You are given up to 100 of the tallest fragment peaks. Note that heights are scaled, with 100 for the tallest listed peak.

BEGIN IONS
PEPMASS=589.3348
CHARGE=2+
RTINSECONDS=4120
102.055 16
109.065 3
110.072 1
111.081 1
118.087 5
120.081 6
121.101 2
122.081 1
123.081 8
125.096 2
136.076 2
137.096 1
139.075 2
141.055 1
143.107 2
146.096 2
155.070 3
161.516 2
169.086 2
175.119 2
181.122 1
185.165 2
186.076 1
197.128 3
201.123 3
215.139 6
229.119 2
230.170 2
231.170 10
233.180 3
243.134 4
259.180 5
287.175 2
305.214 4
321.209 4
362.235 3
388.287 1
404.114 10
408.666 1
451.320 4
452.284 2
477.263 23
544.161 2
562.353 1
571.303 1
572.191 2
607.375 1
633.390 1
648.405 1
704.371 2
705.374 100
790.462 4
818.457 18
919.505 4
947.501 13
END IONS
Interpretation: (+304.21)-GDLDLELV, 99%
PTMs: a TMTpro tag on the N-terminus
Error: -1.0 ppm
Bond coverage: 6 of 7
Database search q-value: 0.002
Protein match: Interleukin enhancer-binding factor 3 (ILF3, Q12906)
Residues: 106-113
Neutral mass: 1176.655 Da
Order not fixed by the main ion series: L3-D4
Annotation: 102.055 immonium E; 118.087 y1; 201.123 DL-28 internal; 215.139 LE-28 internal; 229.119 DL internal; 231.170 y2; 243.134 LE internal; 305.214 intact tag; 362.235 b1; 477.263 b2; 562.353 a3; 705.374 b4; 790.462 a5; 818.457 b5; 919.505 a6; 947.501 b6

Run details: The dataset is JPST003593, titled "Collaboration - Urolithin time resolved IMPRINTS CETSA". Sample: Homo sapiens. Recorded for this sample: strain: HEK293; material: cells; fraction: 2. The enzyme used for digestion was trypsin. MS/MS on Q Exactive, fragmentation by HCD.